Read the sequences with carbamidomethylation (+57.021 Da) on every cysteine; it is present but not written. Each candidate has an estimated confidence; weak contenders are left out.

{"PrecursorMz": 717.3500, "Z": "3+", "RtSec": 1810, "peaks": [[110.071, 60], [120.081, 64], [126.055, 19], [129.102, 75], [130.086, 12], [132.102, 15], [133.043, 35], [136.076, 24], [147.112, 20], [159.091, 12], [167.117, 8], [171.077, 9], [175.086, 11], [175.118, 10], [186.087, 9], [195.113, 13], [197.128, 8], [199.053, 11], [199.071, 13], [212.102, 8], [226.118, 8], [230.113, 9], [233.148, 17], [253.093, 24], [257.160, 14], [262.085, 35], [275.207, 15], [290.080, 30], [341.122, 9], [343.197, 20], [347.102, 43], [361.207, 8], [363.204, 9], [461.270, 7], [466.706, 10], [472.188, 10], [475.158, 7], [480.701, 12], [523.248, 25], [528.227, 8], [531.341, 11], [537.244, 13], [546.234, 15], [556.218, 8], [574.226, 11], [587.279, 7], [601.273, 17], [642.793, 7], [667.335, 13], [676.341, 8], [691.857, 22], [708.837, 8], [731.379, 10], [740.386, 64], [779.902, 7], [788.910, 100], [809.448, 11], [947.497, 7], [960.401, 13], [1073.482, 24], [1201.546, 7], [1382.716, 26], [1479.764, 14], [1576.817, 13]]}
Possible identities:
- CEGAGVPPPAFEWYKGEKK (99%)
Chemical formula: C99H144N24O28S; Theoretical neutral mass: 2149.0303 Da; Mass error: -1.0 ppm; Backbone bonds with an ion: 9 of 18; From protein: Neuronal growth regulator 1 (NEGR1, Q7Z3B1); Residues: 245-263; Species: Homo sapiens; Precursor neutral mass: 2149.028 Da; Residues whose order the peaks leave open: C1-E2, A4-G5, P9-K15, G16-E17
Annotation:
- 120.08: F immonium
- 129.10: y1-H2O
- 130.09: y1-NH3
- 133.04: a1
- 136.08: Y immonium
- 147.11: y1
- 159.09: W immonium
- 167.12: int. PP-CO
- 186.09: int. GAG
- 195.11: int. PP
- 197.13: int. VP
- 262.09: a2
- 275.21: y2
- 290.08: b2
- 347.10: b3
- 363.20: int. PPPA
- 461.27: y4
- 475.16: b5
- 546.23: a6
- 556.22: b6-H2O
- 574.23: b6
- 691.86: y11++
- 731.38: y12-H2O++
- 740.39: y12++
- 779.90: y13-H2O++
- 788.91: y13++
- 1382.72: y11
- 1479.76: y12
- 1576.82: y13

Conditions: Source species: Homo sapiens. Sample conditions: material: urine; clinical group: healthy; extract: protein fraction (ultrafiltration retentate, digested); fraction: fraction 7-9; method: LC-MS/MS, Q Exactive. The experiment used HCD for fragmentation.